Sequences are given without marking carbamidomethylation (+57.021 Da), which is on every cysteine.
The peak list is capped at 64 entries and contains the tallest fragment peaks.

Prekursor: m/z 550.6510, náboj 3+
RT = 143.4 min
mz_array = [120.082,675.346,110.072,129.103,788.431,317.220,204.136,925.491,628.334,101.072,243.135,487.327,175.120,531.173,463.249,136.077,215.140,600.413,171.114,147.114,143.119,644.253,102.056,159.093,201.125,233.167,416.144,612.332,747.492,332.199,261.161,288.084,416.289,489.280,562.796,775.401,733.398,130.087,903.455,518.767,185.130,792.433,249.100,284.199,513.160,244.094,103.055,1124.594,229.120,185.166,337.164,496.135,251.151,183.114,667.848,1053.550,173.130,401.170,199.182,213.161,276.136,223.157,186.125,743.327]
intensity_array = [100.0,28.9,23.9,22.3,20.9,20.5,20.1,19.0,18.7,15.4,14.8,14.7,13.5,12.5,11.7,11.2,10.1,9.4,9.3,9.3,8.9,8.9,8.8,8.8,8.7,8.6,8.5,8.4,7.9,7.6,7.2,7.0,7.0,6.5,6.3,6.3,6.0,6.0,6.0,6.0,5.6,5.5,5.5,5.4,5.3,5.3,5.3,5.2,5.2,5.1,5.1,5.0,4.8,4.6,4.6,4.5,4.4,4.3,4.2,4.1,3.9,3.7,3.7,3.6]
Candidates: {"KVGLDDFQFLAVLGK": "confident"}
Modifications: none | Formula: C78H124N18O21 | Monoisotopic mass: 1648.9188 Da | Intensity explained: 41%
Peak assignments:
- Q immonium, 101.072
- F immonium, 120.082
- y1-H2O+, 129.103
- y1-NH3+, 130.087
- y1+, 147.114
- y2-H2O+, 186.125
- y2+, 204.136
- int LAV, 284.199
- y3+, 317.220
- int FLA, 332.199
- int GLDD, 401.170
- y4+, 416.289
- y5+, 487.327
- y6+, 600.413
- b6+, 628.334
- b7+, 775.401
- b8+, 903.455

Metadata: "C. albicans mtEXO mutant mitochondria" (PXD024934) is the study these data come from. Derived from Candida albicans. Recorded for this sample: material: isolated mitochondria; extract: FASP trypsin digest. The proteins underwent trypsin digestion. Spectra were recorded on LTQ Orbitrap Elite using HCD fragmentation.